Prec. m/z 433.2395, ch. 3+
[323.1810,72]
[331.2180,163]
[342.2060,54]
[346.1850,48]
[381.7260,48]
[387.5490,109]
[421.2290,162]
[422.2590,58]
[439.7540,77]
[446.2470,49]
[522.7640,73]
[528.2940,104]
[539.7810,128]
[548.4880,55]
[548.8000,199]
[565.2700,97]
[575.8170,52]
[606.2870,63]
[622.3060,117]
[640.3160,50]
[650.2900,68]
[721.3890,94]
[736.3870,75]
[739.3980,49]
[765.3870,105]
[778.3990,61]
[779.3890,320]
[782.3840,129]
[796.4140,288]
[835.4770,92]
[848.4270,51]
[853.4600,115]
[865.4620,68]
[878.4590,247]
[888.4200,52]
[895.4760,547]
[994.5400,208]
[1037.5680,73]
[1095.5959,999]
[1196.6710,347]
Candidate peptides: {"TTTVVGGHVDRR": "high"}
Mods: none
Chemical formula: C53H92N20O18
Precursor error: +5.3 ppm
Intensity explained: 62%
Cleavages seen: 8 of 11
Neutral mass: 1296.697 Da
Fragment ions: y2 331.2180, y3 446.2470, y6 739.3980, y7 796.4140, y8 895.4760, y9 994.5400, y10 1095.5959, y11 1196.6710, y4-NH3 528.2940, y6-H2O 721.3890, y7-H2O 778.3990, y7-NH3 779.3890, y8-NH3 878.4590, y10-NH3++ 539.7810

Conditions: Sample organism: Homo sapiens. Conditions of this sample: material: esophageal biopsy. Digested with trypsin. The data come from timsTOF Pro 2.